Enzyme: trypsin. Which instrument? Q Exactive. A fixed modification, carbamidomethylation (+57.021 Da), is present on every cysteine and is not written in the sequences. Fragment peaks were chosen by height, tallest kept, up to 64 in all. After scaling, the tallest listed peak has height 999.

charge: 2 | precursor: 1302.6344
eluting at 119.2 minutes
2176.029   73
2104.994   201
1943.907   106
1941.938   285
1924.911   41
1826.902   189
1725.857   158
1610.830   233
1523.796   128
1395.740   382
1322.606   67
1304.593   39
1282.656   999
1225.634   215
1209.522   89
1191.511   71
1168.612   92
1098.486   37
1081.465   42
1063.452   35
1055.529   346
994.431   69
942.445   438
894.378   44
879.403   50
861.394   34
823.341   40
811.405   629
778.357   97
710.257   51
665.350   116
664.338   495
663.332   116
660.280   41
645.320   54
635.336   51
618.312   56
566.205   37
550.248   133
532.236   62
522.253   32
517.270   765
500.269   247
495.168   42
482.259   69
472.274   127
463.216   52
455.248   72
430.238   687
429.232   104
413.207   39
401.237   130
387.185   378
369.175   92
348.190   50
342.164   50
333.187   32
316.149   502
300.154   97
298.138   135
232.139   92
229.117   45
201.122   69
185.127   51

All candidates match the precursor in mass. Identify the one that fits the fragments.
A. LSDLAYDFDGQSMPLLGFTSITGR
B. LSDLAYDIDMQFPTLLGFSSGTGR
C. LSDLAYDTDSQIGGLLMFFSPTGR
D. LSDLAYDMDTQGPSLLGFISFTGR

Choice C, LSDLAYDTDSQIGGLLMFFSPTGR.

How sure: 99%
Fragment matches:
y2 232.139
y3 333.187
y4 430.238
y5 517.270
y6 664.338
y7 811.405
y8 942.445
y9 1055.529
y10 1168.612
y11 1225.634
y12 1282.656
y13 1395.740
y14 1523.796
y15 1610.830
y16 1725.857
y17 1826.902
y18 1941.938
y19 2104.994
y20 2176.029
b2 201.122
b3 316.149
b4 429.232
b5 500.269
b6 663.332
b7 778.357
b8 879.403
b9 994.431
b10 1081.465
b11 1209.522
b12 1322.606
y18-NH3 1924.911
b3-H2O 298.138
b5-H2O 482.259
b6-H2O 645.320
b8-H2O 861.394
b10-H2O 1063.452
b11-H2O 1191.511
b12-H2O 1304.593
a4 401.237
a5 472.274
a6 635.336
int LA 185.127
int DL 229.117
int DLA 300.154
int LAY 348.190
int SDLA 387.185
int DLAY 463.216
int YDTD 495.168